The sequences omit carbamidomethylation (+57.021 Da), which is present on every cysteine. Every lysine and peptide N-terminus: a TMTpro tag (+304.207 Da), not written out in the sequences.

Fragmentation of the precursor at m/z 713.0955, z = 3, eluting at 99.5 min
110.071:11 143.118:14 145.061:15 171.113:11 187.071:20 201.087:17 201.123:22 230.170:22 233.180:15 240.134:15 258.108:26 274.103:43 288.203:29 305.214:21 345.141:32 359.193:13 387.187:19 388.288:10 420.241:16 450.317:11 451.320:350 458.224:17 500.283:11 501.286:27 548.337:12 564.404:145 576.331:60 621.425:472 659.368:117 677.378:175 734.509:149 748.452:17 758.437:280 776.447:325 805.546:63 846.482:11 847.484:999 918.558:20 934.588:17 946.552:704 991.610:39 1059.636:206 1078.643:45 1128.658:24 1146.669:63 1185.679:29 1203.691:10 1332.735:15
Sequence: DGVTVAVISGEALGIK
Probability: 0.99
Theoretical neutral mass: 2136.2651 Da | Intensity explained: 96% | Bonds covered: 14 of 15 | Species: Rattus norvegicus | Measured neutral mass: 2136.265 Da
Assignments:
  143.118 int(VA-CO)
  145.061 int(SG)
  171.113 int(VA)
  187.071 int(GE)
  201.087 int(EA)
  201.123 int(VT)
  258.108 int(GEA)
  274.103 int(SGE)
  305.214 whole tag
  345.141 int(SGEA)
  387.187 int(ISGE)
  420.241 b1
  451.320 y1
  548.337 a3
  564.404 y2
  576.331 b3
  621.425 y3
  659.368 b4-H2O
  677.378 b4
  734.509 y4
  748.452 a5
  758.437 b5-H2O
  776.447 b5
  805.546 y5
  847.484 b6
  918.558 a7
  934.588 y6
  946.552 b7
  991.610 y7
  1059.636 b8
  1078.643 y8
  1128.658 b9-H2O
  1146.669 b9
  1185.679 b10-H2O
  1203.691 b10
  1332.735 b11

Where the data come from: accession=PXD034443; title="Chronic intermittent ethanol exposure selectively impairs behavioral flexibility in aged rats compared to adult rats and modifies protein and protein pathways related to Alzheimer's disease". The sample was taken from Rattus norvegicus. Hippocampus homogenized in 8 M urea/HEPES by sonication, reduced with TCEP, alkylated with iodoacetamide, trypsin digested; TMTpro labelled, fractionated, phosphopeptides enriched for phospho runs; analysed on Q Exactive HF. Experimental condition: material: hippocampus; time: young adult (8 weeks old at start); tmt mix: ethanol gavage and water gavage rats; fraction: 7. Proteins were cut into peptides with trypsin. Measured on Q Exactive HF.